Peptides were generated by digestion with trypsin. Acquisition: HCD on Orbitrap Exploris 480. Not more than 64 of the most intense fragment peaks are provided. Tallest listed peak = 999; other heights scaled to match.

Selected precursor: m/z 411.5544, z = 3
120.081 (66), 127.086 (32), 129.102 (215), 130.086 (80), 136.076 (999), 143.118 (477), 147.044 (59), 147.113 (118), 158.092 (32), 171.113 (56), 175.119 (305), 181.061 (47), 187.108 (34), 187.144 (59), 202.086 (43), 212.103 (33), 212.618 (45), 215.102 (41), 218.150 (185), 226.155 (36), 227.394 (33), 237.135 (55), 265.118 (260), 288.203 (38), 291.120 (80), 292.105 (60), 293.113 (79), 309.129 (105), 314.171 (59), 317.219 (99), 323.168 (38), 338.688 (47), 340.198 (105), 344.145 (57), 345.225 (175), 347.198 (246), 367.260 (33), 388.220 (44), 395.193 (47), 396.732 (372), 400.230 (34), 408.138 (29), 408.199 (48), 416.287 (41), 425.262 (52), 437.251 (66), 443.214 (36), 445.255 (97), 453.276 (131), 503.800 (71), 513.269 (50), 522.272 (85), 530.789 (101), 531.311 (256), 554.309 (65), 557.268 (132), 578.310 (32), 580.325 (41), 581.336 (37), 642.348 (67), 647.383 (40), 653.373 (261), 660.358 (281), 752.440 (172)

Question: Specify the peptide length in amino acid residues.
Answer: It contains 10 residues.

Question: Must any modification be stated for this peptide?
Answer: Yes, as follows: cyclisation to pyroglutamate on the N-terminus.

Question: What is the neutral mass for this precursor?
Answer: 1231.641 Da, which is the difference m/z − 1.00728 multiplied by 3.

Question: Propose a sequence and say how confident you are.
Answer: {"[Gln->pyro-Glu]-QDTIVHRPQR": "confident"}

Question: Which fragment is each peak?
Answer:
- y1-NH3, 158.09
- y1, 175.12
- y5-NH3^2, 338.69
- y5^2, 347.20
- y6-NH3^2, 388.22
- y6^2, 396.73
- y3, 400.23
- y7^2, 453.28
- y8^2, 503.80

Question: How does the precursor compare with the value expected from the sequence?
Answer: The error is -0.6 ppm relative to the theoretical m/z of 411.5547.

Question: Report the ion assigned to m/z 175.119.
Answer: The peak at m/z 175.119 is the ion y1, which here means the last residue (R), charge 1+.